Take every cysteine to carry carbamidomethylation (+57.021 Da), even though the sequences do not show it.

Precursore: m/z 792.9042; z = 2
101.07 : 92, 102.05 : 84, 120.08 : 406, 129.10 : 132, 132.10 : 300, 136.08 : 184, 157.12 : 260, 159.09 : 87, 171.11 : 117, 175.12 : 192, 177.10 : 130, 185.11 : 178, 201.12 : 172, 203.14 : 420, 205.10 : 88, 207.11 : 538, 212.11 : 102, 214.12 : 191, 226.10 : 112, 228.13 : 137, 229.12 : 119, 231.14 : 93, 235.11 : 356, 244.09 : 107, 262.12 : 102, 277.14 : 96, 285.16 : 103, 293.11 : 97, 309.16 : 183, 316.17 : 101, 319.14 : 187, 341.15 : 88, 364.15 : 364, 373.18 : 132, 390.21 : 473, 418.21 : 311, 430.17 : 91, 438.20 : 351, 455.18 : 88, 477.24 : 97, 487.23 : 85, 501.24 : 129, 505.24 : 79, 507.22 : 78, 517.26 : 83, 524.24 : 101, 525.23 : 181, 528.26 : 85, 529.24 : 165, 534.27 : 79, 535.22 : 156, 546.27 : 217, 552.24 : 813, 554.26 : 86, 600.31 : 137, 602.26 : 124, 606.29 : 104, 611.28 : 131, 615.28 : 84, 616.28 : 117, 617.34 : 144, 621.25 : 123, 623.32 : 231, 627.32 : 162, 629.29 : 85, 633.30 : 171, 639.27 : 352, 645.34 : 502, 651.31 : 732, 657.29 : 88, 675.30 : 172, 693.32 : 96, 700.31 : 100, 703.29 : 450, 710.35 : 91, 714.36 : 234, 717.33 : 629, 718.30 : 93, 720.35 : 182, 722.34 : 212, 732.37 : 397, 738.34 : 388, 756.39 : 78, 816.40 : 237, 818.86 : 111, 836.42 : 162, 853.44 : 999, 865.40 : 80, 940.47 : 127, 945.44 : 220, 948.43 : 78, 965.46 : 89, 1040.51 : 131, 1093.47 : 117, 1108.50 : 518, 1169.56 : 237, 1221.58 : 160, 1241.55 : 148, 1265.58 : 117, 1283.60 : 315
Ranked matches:
  GFGGVQVSPPNENVAI: 99%
PTMs: none
Elemental formula: C70H109N19O23
Error: -0.3 ppm
Intensity explained: 44%
Termini: one end was not made by the enzyme
Peak identities: Imm-Q 101.07; Imm-E 102.05; Imm-F 120.08; a_2 177.10; y_2 203.14; b_2 205.10; internal GGV 214.12; b_3 262.12; internal GVQ 285.16; internal PPN 309.16; b_4 319.14; a_5 390.21; b_5 418.21; internal PPNE 438.20; b_6-H2O 528.26; b_6-NH3 529.24; b_6 546.27; internal PPNEN 552.24; a_7 617.34; b_7-H2O 627.32; b_7 645.34; internal PPNENV 651.31; b_8-H2O 714.36; b_8 732.37; y_7 756.39; y_8-NH3 836.42; y_8 853.44; y_9 940.47; b_11 1040.51; b_12 1169.56; b_13-H2O 1265.58; b_13 1283.60

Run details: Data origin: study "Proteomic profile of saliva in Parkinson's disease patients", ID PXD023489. Sample origin: Homo sapiens. Sample conditions: material: saliva. The peptides come from proteins digested with trypsin. Instrument for these spectra: Q Exactive.